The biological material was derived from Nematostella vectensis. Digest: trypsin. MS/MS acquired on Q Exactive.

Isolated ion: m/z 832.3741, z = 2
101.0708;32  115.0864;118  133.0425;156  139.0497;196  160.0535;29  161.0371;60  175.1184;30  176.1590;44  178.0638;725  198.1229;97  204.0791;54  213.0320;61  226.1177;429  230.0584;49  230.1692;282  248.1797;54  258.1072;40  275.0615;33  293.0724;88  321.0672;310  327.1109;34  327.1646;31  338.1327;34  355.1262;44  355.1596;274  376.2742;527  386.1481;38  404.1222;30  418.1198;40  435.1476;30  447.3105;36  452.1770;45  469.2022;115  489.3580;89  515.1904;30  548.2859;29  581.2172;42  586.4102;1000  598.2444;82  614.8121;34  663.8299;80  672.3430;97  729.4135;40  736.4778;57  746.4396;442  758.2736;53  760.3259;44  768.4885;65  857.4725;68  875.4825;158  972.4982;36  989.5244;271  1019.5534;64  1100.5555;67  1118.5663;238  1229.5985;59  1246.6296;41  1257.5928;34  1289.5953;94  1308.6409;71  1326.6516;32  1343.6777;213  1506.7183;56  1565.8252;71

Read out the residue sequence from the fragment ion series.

The neutral mass calculated from the precursor m/z 832.3741 and charge 2+ is 1662.734 Da.

Stepping through the y ions from the C-terminus, beginning from water plus a proton (19.018):
y1 376.2742: +357.2564 = K(+229.16)
y2 489.3580: +113.0838 = L/I
y3 586.4102: +97.0522 = P
y4 746.4396: +160.0294 = C(+57.02)
y5 875.4825: +129.0429 = E
y6 989.5244: +114.0419 = N
y7 1118.5663: +129.0419 = E
y8 1246.6296: +128.0633 = Q
y9 1343.6777: +97.0481 = P
MH+ exceeds the last y ion by 320.06, corresponding to a mass that would fit C(+57.02) + C(+57.02)

The b series is read from the N-terminus and starts from a proton (1.007):
b2 321.0672: +320.0599 = a mass that would fit C(+57.02) + C(+57.02)
b3 418.1198: +97.0526 = P

Combined: {320.0599}PQENEC[Carbamidomethyl]PLK[TMT6plex]. These steps give only the mass of each gap. L is written for L/I.

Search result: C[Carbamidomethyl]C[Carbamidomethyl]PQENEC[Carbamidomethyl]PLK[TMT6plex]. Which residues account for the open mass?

320.0599: C[Carbamidomethyl]C[Carbamidomethyl], 320.061 by calculation
Calculated mass 1662.737 Da; observed 1662.734 Da.

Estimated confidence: 0.99
Assigned peaks: y1 376.2742 | y2 489.3580 | y3 586.4102 | y4 746.4396 | y5 875.4825 | y6 989.5244 | y7 1118.5663 | y8 1246.6296 | y9 1343.6777 | y9 2+ 672.3430 | b2 321.0672 | b3 418.1198 | y4-NH3 729.4135 | y5-H2O 857.4725 | y6-NH3 972.4982 | y7-H2O 1100.5555 | y8-NH3 1229.5985 | y8-H2O 2+ 614.8121 | y9-NH3 1326.6516 | y9-NH3 2+ 663.8299 | a1 133.0425 | a2 293.0724 | internal-PQ-CO 198.1229 | internal-PQ 226.1177 | internal-QE 258.1072 | internal-PQE 355.1596 | internal-C[Carbamidomethyl]PQ 386.1481 | internal-NEC[Carbamidomethyl] 404.1222 | internal-PQEN 469.2022 | internal-C[Carbamidomethyl]PQE 515.1904 | internal-PQENE 598.2444 | internal-PQENEC[Carbamidomethyl] 758.2736 | Q immonium 101.0708 | whole tag 230.1692